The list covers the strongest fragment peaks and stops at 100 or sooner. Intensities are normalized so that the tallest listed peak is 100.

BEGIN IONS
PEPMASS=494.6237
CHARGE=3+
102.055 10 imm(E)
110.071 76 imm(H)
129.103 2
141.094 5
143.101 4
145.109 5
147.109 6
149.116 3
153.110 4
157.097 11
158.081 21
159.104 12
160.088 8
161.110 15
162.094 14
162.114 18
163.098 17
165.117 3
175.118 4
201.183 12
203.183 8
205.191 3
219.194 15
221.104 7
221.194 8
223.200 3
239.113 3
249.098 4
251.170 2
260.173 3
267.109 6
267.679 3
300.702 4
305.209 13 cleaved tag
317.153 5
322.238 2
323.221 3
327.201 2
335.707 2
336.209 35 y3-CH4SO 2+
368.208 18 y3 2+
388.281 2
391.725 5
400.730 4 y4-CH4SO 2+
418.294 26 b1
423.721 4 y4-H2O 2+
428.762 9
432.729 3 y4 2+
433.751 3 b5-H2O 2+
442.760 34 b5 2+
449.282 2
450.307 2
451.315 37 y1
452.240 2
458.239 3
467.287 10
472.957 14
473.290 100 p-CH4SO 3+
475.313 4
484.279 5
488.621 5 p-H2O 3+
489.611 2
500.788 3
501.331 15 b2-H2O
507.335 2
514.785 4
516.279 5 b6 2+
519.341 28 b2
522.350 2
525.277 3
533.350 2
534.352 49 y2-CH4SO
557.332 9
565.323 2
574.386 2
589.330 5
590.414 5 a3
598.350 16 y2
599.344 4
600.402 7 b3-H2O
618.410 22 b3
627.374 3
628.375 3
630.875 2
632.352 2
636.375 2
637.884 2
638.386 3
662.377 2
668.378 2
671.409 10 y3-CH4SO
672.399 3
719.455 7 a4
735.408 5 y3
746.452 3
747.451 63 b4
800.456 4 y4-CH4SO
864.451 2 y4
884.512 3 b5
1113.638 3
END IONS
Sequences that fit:
1. (itraq8)-LTVEHM(ox)K(itraq8), confident
Formula: C51[13C]14H112N16[15N]2O18S
Theoretical neutral mass: 1480.8533 Da
Error: -2.7 ppm
Source protein: Isochorismatase-like domain-containing protein (PTTT1_LOCUS13558, A0A8J9T9B2)
Neutral mass: 1480.849 Da
Residues whose order the peaks leave open: none

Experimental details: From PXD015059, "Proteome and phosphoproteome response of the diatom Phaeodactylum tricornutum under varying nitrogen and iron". Sampled organism(s): Phaeodactylum tricornutum. Peptides were produced with trypsin as the protease. Instrument: LTQ Orbitrap Velos.